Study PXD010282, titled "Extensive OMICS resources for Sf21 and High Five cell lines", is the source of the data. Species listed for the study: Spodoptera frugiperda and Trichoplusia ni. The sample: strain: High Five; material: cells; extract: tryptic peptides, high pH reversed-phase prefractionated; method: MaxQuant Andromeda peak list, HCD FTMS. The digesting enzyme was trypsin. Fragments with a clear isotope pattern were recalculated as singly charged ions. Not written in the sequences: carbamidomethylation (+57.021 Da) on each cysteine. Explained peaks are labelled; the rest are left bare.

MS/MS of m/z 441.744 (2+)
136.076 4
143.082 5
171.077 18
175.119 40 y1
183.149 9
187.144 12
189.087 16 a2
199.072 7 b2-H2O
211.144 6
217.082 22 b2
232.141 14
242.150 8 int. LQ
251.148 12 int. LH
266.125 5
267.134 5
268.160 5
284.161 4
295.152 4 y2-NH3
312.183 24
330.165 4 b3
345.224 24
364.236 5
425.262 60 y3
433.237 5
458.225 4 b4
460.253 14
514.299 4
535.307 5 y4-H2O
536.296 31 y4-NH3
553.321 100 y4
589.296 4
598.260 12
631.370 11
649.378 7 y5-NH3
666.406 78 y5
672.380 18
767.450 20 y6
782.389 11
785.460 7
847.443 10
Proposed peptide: N(+0.98)TLQLHR
ID confidence: very strong
Modified residues: deamidation on N1; Theoretical neutral mass: 881.4719 Da; Measured neutral mass: 881.473 Da; Stretches of unproven order: L5-H6